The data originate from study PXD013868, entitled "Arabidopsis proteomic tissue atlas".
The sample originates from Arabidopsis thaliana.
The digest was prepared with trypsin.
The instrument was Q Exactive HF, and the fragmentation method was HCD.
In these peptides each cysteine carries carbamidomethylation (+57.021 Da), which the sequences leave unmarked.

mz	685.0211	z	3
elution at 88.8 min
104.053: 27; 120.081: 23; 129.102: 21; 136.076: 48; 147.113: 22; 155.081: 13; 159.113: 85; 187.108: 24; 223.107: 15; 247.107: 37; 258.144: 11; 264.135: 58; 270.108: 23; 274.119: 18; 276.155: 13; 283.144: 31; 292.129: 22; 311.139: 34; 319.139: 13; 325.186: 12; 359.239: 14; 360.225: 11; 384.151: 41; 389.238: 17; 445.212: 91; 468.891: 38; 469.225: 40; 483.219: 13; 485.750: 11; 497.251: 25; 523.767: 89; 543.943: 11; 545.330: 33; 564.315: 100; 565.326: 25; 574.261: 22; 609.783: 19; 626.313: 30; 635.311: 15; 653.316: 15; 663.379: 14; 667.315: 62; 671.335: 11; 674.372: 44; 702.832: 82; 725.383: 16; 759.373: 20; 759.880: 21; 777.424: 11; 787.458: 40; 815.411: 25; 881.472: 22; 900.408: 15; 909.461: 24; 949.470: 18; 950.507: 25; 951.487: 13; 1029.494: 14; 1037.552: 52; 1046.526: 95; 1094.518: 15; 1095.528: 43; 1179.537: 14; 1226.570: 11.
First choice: QYPEKEAAVSYLEGVIEK (prob. 0.99)
Mods: none
Molecular formula: C93H145N21O31
Monoisotopic mass: 2052.0415 Da
Matched intensity: 24%
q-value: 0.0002
Order taken from the database: Q1-Y2, P3-V9, S10-Y11, G14-V15
Peak annotations: y1 = 147.113; y2 = 276.155; y3 = 389.238; y5 = 545.330; y6 = 674.372; y7 = 787.458; y9 = 1037.552; y16++ = 881.472; b2 = 292.129; y1-H2O = 129.102; y2-H2O = 258.144; b2-H2O = 274.119; b8-NH3 = 900.408; a2 = 264.135; internal-PEKEAA = 626.313; Y immonium = 136.076